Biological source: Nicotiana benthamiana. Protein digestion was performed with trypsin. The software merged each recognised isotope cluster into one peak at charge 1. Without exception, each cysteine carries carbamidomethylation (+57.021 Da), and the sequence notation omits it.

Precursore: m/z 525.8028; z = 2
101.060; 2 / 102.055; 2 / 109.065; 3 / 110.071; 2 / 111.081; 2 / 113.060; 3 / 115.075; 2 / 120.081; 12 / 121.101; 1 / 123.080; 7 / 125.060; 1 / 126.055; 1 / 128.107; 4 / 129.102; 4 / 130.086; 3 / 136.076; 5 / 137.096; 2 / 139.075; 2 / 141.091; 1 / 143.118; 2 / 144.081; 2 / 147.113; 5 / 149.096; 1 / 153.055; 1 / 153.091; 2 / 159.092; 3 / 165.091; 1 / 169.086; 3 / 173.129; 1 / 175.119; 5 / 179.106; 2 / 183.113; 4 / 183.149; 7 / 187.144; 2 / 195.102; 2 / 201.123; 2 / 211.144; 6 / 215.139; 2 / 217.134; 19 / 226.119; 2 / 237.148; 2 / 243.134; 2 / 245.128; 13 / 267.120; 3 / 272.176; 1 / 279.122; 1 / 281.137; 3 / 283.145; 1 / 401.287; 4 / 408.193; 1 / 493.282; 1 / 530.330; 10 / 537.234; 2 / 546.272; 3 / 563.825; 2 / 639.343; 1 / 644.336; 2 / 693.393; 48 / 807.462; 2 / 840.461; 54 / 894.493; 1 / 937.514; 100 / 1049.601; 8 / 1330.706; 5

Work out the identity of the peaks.
175.119 is y1 +R; 401.287 is y3 +LL; 530.330 is y4 +E; 693.393 is y5 +Y; 840.461 is y6 +F; 937.514 is y7 +P; 211.144 is b2 +IP; 183.149 is a2; 215.139 is int EL-CO; 217.134 is int PF-CO; 243.134 is int EL; 245.128 is int PF; 408.193 is int PFY; 537.234 is int PFYE; 102.055 is immonium E; 120.081 is immonium F; 136.076 is immonium Y

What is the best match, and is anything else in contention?
IPFYELLR (very strong, 99%)

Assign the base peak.
The annotation at m/z 937.514 is y7, which stands for the last 7 residues (PFYELLR), charge 1+.

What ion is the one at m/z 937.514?
m/z 937.514 is due to y7, that is, the last 7 residues (PFYELLR), charge 1+.